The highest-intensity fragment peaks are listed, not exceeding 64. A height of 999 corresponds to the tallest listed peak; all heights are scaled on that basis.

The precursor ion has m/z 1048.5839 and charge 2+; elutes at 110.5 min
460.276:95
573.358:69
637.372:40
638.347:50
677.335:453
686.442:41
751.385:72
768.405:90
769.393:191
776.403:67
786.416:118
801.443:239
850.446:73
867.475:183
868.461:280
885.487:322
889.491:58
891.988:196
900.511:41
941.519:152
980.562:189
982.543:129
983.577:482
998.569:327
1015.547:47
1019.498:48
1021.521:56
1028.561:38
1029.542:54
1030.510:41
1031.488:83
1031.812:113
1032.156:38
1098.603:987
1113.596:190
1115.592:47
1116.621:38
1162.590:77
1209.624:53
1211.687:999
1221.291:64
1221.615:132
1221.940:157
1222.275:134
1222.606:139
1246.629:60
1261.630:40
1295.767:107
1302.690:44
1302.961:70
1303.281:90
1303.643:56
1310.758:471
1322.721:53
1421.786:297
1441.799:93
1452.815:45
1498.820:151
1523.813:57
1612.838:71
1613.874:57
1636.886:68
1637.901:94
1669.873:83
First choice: TIVLGNGMVIDPEALIAEIK (prob. 0.99)
Mass error: -3.2 ppm
Share of listed intensity explained: 63%
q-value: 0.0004
Measured neutral mass: 2095.153 Da
Residues whose order the peaks leave open: T1-I2, G5-N6, P12-A14, A17-K20
Fragment annotation: y4 460.28, y5 573.36, y6 686.44, y9 983.58, y10 1098.60, y11 1211.69, y12 1310.76, y13 1441.80, y14 1498.82, y16 1669.87, y17++ 891.99, y18++ 941.52, b8 786.42, b9 885.49, b10 998.57, b11 1113.60, b15 1523.81, b16 1636.89, b7-H2O 637.37, b7-NH3 638.35, b8-H2O 768.41, b8-NH3 769.39, b9-H2O 867.48, b9-NH3 868.46, b10-H2O 980.56, b16 iso1 1637.90

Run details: Digestion of the proteins employed trypsin. How were the spectra acquired? On LTQ Orbitrap Velos, using CID.